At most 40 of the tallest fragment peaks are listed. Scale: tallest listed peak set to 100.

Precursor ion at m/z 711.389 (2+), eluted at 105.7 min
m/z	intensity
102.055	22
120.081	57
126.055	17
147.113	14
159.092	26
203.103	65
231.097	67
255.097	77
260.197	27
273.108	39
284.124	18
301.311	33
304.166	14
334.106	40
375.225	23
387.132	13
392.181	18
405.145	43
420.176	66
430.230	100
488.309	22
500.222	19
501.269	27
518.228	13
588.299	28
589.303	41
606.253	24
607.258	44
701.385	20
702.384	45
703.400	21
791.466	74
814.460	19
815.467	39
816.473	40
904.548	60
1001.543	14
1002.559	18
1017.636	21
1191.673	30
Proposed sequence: TECALLGFVLDLK, probability 99%
Elemental formula: C65H108N14O19S; Cleavages seen: 9 of 12; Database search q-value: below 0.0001; From protein: Calcium-transporting ATPase (Atp2b3, Q0VF55); Protein positions: 543-555; Observed mass: 1420.763 Da
Annotation: {"147.113": "y1+ +K", "260.197": "y2+ +L", "375.225": "y3+ +D", "488.309": "y4+ +L", "791.466": "y7+ +GFV", "904.548": "y8+ +L", "1017.636": "y9+ +L", "1191.673": "y11+ +CA", "231.097": "b2+ +TE", "334.106": "b3+ +C", "405.145": "b4+ +A", "518.228": "b5+ +L", "387.132": "b4-H2O+", "500.222": "b5-H2O+", "203.103": "a2+", "702.384": "p-H2O++", "304.166": "int GFV", "102.055": "immonium E", "120.081": "immonium F"}

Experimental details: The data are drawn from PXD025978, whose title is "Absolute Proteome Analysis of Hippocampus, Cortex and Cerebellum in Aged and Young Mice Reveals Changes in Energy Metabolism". The sample was obtained from Mus musculus. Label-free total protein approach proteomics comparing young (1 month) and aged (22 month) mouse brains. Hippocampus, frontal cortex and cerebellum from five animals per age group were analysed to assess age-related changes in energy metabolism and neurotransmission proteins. The sample: strain: C57BL/10J; extract: SDS lysate, MED FASP LysC and trypsin digest. The digesting enzyme was trypsin. The instrument in this experiment was Q Exactive HF; ions were fragmented by HCD.